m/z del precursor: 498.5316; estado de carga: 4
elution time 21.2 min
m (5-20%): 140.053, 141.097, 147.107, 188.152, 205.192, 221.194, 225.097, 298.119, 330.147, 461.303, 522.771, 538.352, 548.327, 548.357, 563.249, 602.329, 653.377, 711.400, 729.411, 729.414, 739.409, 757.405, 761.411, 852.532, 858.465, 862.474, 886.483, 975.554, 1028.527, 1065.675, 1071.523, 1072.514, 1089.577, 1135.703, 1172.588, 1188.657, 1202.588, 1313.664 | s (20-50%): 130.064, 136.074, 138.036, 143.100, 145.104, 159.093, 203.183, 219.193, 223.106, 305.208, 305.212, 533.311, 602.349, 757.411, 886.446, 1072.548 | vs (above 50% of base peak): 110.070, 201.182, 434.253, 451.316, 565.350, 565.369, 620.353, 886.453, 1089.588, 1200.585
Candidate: (itraq8)-EVSHEWQLINK(itraq8) 99%
Formula: C76[13C]14H143N23[15N]2O25
Precursor mass error: -6.2 ppm
Precursor neutral mass: 1990.097 Da
Labelled peaks: imm H 110.070; imm W 159.093; whole tag 305.212; b1 434.253; y1 451.316; y2-NH3 548.327; b3 620.353; a4 729.414; b4 757.411; a5 858.465; b5 886.453; a7 1172.588; b7 1200.585; b8 1313.664

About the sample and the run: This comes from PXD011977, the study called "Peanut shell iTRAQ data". The sample analysed here came from Arachis hypogaea. Sample conditions: run type: fraction series; material: shell; extract: high-pH reversed-phase peptide fraction; itraq channels: mixed treatment conditions. Proteolysis was carried out with trypsin. The instrument in this experiment was TripleTOF 5600.